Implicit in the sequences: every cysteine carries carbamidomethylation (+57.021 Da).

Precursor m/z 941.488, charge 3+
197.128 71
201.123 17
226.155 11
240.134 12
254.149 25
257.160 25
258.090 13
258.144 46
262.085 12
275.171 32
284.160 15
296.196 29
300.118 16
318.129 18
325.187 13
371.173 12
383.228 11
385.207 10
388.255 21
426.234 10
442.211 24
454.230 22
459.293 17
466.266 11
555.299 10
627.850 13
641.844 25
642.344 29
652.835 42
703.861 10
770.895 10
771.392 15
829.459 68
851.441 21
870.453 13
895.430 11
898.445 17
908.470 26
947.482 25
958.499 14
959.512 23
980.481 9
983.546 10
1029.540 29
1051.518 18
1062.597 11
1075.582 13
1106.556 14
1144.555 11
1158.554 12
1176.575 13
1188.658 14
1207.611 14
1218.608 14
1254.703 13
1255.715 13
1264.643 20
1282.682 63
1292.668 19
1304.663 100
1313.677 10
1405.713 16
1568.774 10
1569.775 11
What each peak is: 1304.663: y12+ | 197.128: b2+ | 829.459: y7+ | 258.144: y2-NH3+ | 652.835: y12++ | 275.171: y2+ | 642.344: internal-PVSTKE | 296.196: b3+ | 908.470: y25+++ | 254.149: internal-PGV | 257.160: y2-H2O+ | 442.211: internal-PCLA | 388.255: y3+ | 1051.518: y9+ | 459.293: y4+ | 201.123: internal-LS | 1405.713: y13+ | 284.160: internal-PVS | 1207.611: y11+ | 870.453: b8+ | 325.187: internal-PGVA | 1255.715: b12+ iso1 | 258.090: internal-PC | 1254.703: b12+ | 627.850: b12++ | 371.173: internal-PCL | 466.266: b5-H2O+ | 1569.775: y14+ iso1 | 383.228: b4+ | 385.207: internal-PVST | 555.299: internal-PCLAI | 1568.774: y14+ | 1313.677: y24++ | 983.546: b9+ | 980.481: y8+
Proposed peptide: VPVSTKEELSLAYTPGVAEPCLAIQK with a sodium ion in place of a proton (+21.982 Da); the site is not settled
How sure: 0.90
Next best: none
Source protein: Malic protein NAD-binding protein (Cthe_0344, A3DCA3)

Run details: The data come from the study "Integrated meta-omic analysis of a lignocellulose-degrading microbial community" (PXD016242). Experimental condition: organism: SEM1b microbial consortium (Ruminiclostridium thermocellum, Coprothermobacter proteolyticus, Methanothermobacter thermautotrophicus and others); material: cells from culture; medium: spruce cellulose medium; time: 18 h. The digesting enzyme was trypsin. Fragmentation was carried out by HCD, with Q Exactive as the instrument.